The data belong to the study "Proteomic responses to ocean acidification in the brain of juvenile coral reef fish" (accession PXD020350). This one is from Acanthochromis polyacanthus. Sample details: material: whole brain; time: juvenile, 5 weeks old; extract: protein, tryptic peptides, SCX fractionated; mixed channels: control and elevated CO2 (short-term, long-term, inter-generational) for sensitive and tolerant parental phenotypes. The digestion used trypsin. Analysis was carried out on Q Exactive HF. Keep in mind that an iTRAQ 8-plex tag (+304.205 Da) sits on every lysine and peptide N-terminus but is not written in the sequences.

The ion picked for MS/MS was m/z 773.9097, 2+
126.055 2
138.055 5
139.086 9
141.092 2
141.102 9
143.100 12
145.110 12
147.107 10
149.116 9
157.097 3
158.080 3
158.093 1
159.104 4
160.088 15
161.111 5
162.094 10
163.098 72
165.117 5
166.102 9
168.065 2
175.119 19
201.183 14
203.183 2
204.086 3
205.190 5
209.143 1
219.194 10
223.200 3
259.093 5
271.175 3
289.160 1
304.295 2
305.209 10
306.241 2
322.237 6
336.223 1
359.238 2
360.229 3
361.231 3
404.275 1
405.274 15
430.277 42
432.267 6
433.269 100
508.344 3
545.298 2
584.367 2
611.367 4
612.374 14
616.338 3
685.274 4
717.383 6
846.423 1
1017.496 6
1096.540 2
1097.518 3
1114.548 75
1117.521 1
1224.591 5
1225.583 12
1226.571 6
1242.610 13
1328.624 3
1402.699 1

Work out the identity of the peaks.
433.269 = b1; 1114.548 = y11; 430.277 = y4; 175.119 = y1; 405.274 = a1; 1242.610 = b10-NH3; 305.209 = cleaved tag; 1017.496 = y10; 717.383 = y7; 1097.518 = y11-NH3; 616.338 = y6; 271.175 = y2-NH3; 359.238 = y3; 1096.540 = y11-H2O; 545.298 = y5; 1117.521 = b8; 846.423 = y8; 158.093 = y1-NH3

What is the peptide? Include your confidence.
QPGNETADAALR
Confidence in the match: confident, 99%

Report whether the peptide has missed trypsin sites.
None present.

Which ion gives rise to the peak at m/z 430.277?
That's y4 at m/z 430.277, in other words the last 4 residues (AALR), charge 1+.

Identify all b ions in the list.
b1 and b8.